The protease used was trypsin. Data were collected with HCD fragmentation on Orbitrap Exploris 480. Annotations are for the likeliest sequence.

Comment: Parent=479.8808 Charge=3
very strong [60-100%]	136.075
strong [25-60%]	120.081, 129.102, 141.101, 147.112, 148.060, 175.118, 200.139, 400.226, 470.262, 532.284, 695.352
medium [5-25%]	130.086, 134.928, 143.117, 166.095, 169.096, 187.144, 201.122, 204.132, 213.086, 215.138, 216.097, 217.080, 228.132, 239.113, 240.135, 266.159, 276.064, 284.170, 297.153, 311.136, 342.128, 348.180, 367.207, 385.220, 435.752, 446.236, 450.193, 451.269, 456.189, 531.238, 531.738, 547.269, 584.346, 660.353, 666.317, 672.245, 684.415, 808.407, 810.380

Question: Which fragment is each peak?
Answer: y1 +K 147.11 | y2 +H 284.17 | y3 +T 385.22 | y4 +F 532.28 | y5 +Y 695.35 | y5++ 348.18 | y6 +D 810.38 | b2 +AP 169.10 | y1-H2O 129.10 | y1-NH3 130.09 | y2-H2O 266.16 | y3-H2O 367.21 | a2 141.10 | internal PDE 342.13 | internal PDENTD 672.25 | Imm-F 120.08 | Imm-Y 136.08

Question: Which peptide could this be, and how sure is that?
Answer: APDENTDYFTHK 99%

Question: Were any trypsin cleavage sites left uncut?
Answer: Zero.

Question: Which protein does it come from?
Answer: Putative protein tag-52 (tag-52, Q11100), residues 24 to 35.